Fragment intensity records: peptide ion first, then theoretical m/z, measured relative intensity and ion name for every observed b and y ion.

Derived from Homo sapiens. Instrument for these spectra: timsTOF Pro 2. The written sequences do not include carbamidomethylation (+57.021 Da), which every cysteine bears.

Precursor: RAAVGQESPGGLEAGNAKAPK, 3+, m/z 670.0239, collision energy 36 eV
244.166 (62) [y2]  315.203 (55) [y3]  356.690 (75) [b7++]  398.251 (45) [b4]  400.206 (67) [b8++]
443.298 (34) [y4]  455.272 (100) [b5]  505.754 (60) [b11++]  514.335 (46) [y5]  583.331 (65) [b6]
605.333 (78) [y13++]  628.378 (63) [y6]  648.849 (71) [y14++]  662.336 (76) [b14++]  685.399 (44) [y7]
712.374 (69) [b7]  713.370 (85) [y15++]  756.436 (61) [y8]  783.387 (67) [b17++]  799.406 (76) [b8]
882.953 (71) [b19++]  885.479 (75) [y9]  998.563 (67) [y10]  1010.501 (80) [b11]  1055.584 (43) [y11]
1112.606 (8) [y12]  1123.585 (48) [b12]  1209.659 (53) [y13]  1296.691 (32) [y14]

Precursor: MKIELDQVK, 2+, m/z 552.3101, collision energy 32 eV
260.143 (77) [b2]  489.267 (100) [y4]  502.269 (55) [b4]  602.351 (72) [y5]  615.353 (87) [b5]
731.393 (88) [y6]  844.477 (70) [y7]  858.439 (36) [b7]  972.572 (84) [y8]

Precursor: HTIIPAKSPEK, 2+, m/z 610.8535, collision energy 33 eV
239.114 (80) [b2]  352.198 (42) [b3]  373.208 (44) [y3]  460.240 (60) [y4]  465.282 (48) [b4]
588.335 (15) [y5]  633.372 (15) [b6]  756.425 (100) [y7]  761.467 (51) [b7]  848.499 (42) [b8]
869.509 (39) [y8]  982.593 (45) [y9]  1074.594 (24) [b10]  1083.641 (29) [y10]

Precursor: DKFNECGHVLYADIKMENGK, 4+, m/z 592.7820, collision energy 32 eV
318.177 (36) [y3]  391.198 (21) [b3]  410.223 (44) [y7++]  447.220 (31) [y4]  494.701 (52) [b8++]
544.235 (28) [b9++]  578.260 (100) [y5]  584.787 (25) [y10++]  600.777 (31) [b10++]  634.283 (39) [b5]
641.329 (43) [y11++]  682.309 (35) [b11++]  690.863 (35) [y12++]  706.355 (34) [y6]  717.827 (32) [b12++]
775.341 (22) [b13++]  787.903 (60) [y14++]  819.439 (22) [y7]  851.335 (34) [b7]  867.919 (49) [y15++]
932.440 (35) [y16++]  934.466 (25) [y8]  988.394 (5) [b8]  989.461 (21) [y17++]  1005.503 (15) [y9]
1087.463 (26) [b9]  1168.567 (12) [y10]  1200.547 (39) [b10]  1281.651 (17) [y11]  1380.719 (19) [y12]

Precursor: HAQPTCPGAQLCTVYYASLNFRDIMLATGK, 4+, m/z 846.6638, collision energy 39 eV
305.182 (32) [y3]  337.162 (58) [b3]  376.219 (22) [y4]  460.706 (60) [b9++]  489.303 (33) [y5]
524.735 (71) [b10++]  535.262 (17) [b5]  581.277 (76) [b11++]  633.337 (60) [y11++]  695.293 (73) [b6]
733.395 (100) [y13++]  733.428 (35) [y7]  768.914 (61) [y14++]  849.367 (68) [b8]  850.445 (59) [y15++]
920.404 (64) [b9]  931.977 (33) [y16++]  981.511 (66) [y17++]  1004.556 (59) [y9]  1032.035 (51) [y18++]
1048.463 (26) [b10]  1112.050 (52) [y19++]  1168.593 (34) [y20++]  1232.622 (30) [y21++]  1268.140 (44) [y22++]
1321.578 (7) [b12]

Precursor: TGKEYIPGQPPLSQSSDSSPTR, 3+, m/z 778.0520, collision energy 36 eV
460.251 (15) [y4]  547.283 (80) [y5]  579.277 (29) [b5]  662.310 (28) [y6]  679.831 (100) [y13++]
684.862 (46) [b13++]  692.361 (87) [b6]  748.891 (63) [b14++]  772.371 (48) [y15++]  789.414 (11) [b7]
820.897 (41) [y16++]  836.374 (26) [y8]  936.952 (43) [b18++]  964.433 (11) [y9]  974.494 (33) [b9]
1051.465 (39) [y10]  1164.549 (15) [y11]  1261.602 (24) [y12]  1358.655 (21) [y13]  1543.735 (22) [y15]

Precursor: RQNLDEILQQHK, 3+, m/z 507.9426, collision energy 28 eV
256.651 (100) [b4++]  284.172 (35) [y2]  327.190 (67) [y5++]  383.732 (26) [y6++]  399.210 (7) [b3]
412.230 (54) [y3]  512.294 (34) [b4]  540.289 (88) [y4]  627.321 (73) [b5]  653.373 (86) [y5]
756.363 (84) [b6]  766.457 (76) [y6]  869.448 (40) [b7]  895.500 (56) [y7]  982.532 (39) [b8]
1010.527 (74) [y8]  1110.590 (33) [b9]

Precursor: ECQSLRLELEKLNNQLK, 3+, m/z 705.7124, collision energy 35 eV
260.197 (23) [y2]  290.081 (90) [b2]  388.255 (88) [y3]  429.264 (82) [y7++]  508.745 (75) [b8++]
616.341 (50) [y5]  618.255 (53) [b5]  693.856 (85) [b11++]  729.425 (16) [y6]  749.441 (82) [y12++]
807.419 (57) [b13++]  849.499 (90) [y14++]  857.520 (56) [y7]  864.441 (67) [b14++]  887.440 (43) [b7]
913.528 (57) [y15++]  986.563 (37) [y8]  993.544 (37) [y16++]  1016.483 (19) [b8]  1099.647 (29) [y9]
1129.567 (100) [b9]  1258.610 (32) [b10]